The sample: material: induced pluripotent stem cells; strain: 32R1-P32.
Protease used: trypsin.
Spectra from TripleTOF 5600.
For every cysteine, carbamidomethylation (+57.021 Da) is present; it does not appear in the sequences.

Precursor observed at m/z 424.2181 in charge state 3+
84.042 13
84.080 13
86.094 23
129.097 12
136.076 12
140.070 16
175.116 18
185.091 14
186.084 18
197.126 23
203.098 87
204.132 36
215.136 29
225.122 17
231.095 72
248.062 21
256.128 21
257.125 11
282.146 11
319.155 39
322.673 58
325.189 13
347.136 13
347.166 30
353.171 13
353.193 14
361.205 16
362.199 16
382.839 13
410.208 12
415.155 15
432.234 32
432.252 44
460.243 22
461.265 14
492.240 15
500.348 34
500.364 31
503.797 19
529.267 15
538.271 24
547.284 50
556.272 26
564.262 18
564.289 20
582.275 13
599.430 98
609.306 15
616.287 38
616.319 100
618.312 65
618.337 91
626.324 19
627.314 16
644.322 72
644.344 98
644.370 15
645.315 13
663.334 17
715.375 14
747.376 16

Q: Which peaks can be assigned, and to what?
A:
86.094 Imm-L/I
175.116 y1+
215.136 a2+
225.122 b2-H2O+
256.128 int. APS
257.125 int. AGQ
282.146 b3-H2O+
322.673 y6++
347.166 y3+
410.208 b5-H2O+
460.243 y4+
529.267 y5-H2O+
538.271 b6-H2O+
547.284 y5+
556.272 b6+
609.306 b7-H2O+
626.324 y6-H2O+
627.314 b7+
644.344 y6+
715.375 y7+

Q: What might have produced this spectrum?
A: ELGAGQAPSLGDR
Confidence: 0.99

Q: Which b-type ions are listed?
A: b6 and b7.